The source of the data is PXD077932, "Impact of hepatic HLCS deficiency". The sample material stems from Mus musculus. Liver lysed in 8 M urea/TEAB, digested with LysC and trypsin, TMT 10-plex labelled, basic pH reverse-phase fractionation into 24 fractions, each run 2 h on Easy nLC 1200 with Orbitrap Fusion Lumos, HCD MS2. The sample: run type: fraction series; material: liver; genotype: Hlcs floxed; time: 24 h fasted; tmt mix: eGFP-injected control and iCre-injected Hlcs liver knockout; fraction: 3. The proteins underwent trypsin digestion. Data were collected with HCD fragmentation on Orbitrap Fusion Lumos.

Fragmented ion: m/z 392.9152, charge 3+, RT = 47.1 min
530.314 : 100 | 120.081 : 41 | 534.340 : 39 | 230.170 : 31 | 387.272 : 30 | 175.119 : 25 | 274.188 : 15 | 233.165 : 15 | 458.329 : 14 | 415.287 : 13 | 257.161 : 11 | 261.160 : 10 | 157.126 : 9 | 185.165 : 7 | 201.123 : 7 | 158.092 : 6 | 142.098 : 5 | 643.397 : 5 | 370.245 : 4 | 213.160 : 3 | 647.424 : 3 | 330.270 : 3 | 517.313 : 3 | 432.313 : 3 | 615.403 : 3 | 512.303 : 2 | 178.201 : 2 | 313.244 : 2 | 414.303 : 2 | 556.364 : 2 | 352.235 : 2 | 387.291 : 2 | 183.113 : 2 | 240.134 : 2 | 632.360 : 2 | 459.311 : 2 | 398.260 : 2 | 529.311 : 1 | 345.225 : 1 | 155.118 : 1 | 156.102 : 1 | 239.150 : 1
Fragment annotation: 175.119 [y(1)], 274.188 [y(2)], 387.272 [y(3)], 534.340 [y(4)], 647.424 [y(5)], 415.287 [b(2)], 530.314 [b(3)], 643.397 [b(4)], 158.092 [y(1)-NH3], 257.161 [y(2)-NH3], 370.245 [y(3)-NH3], 517.313 [y(4)-NH3], 398.260 [b(2)-NH3], 512.303 [b(3)-H2O], 330.270 [a(1)], 387.291 [a(2)], 615.403 [a(4)], 185.165 [int LV-CO], 213.160 [int LV], 233.165 [int IF-CO], 261.160 [int IF], 120.081 [Imm-F], 230.170 [tag ion]
ID: K(+229.16)GDIFLVR (90%); (+229.16)-KGDIFLVR (5%)
Too few site-determining ions to place the modification firmly.
Modifications: a TMT 6/10/11-plex tag on K1
Formula: C52[13C]4H94N13[15N]O13
Precursor error: +0.7 ppm
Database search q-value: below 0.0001
From protein: Transitional endoplasmic reticulum ATPase (Vcp, Q01853)
Protein positions: 148-155
Measured neutral mass: 1175.724 Da
Stretches of unproven order: K1-G2